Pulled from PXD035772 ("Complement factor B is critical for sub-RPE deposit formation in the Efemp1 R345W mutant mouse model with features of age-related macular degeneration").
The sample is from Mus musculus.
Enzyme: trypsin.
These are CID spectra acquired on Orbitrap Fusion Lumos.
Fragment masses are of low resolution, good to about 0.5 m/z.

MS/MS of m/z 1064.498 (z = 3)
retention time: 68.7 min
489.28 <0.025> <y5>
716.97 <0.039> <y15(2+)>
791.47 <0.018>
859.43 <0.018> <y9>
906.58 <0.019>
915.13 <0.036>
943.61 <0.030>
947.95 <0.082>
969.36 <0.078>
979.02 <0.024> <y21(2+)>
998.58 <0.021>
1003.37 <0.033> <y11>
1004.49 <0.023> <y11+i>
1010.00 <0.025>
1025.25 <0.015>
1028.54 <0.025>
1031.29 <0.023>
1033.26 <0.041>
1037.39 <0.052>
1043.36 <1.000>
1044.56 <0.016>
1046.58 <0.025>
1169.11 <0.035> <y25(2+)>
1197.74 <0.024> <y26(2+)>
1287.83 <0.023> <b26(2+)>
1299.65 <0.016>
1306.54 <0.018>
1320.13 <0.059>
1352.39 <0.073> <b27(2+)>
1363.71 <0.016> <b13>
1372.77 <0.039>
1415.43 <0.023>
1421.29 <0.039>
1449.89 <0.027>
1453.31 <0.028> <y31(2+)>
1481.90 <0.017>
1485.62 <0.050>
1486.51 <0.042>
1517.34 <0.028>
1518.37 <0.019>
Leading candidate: (+229.16)-GPP(+15.99)GP(+15.99)MGPP(+15.99)GLAGPP(+15.99)GESGREGSP(+15.99)GAEGSP(+15.99)GR
Estimated confidence: long shot, 25%